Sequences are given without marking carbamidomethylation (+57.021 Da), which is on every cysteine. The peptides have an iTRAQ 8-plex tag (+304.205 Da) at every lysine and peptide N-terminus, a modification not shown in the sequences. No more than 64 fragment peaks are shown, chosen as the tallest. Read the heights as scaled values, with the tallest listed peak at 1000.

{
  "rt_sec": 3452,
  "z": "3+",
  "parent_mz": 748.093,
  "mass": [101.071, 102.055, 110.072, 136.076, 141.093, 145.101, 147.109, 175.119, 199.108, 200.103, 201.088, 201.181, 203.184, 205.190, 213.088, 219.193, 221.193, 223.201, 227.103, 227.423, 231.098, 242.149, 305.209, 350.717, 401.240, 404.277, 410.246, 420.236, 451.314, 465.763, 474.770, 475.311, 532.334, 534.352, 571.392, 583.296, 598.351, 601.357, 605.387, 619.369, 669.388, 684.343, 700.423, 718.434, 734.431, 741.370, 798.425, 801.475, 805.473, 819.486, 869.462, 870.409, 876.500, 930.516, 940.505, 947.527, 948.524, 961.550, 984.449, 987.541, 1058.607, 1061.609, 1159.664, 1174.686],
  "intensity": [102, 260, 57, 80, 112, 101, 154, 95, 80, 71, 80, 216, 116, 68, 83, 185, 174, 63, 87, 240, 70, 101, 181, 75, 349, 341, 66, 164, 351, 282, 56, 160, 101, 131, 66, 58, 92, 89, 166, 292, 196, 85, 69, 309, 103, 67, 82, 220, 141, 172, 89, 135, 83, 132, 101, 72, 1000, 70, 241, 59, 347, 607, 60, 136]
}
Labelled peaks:
ion	m/z
imm Q	101.071
imm E	102.055
int QA	200.103
int IQ	242.149
whole tag	305.209
b1	404.277
y1	451.314
b2	475.311
b3	532.334
y2-CH4SO	534.352
y2	598.351
b4-H2O	601.357
y3-CH4SO	605.387
b4	619.369
y3	669.388
b5-H2O	700.423
b5	718.434
y4-CH4SO	734.431
y4	798.425
b6-H2O	801.475
b6	819.486
y5	869.462
y6-CH4SO	876.500
b7-H2O	930.516
y6	940.505
b7	948.524
b8	1061.609
b9	1174.686
Best candidate: VAGSVTELIQAAEAM(+15.99)K
How sure: 99%
Mods: oxidation on M15
Chemical formula: C83[13C]14H168N24[15N]2O31S
Calculated mass: 2241.2500 Da
Explained intensity: 56%
Bonds covered: 15 of 15
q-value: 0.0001
Precursor neutral mass: 2241.257 Da
Looks chimeric with: DYTGENVTPENFLAVLR, charge 3, m/z 748.06; its peaks: y1 175.119, y5 571.392, b2 583.296, b3 684.343, b4 741.370, b5 870.409, b6 984.449

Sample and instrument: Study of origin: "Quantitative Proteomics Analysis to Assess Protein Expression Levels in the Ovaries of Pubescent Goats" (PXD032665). The analysed material came from Capra hircus. Conditions of this sample: strain: Anhui white goat; material: ovary; itraq mix: prepubertal and pubertal ovaries. Proteolytic enzyme: trypsin. For these measurements the instrument was Q Exactive HF.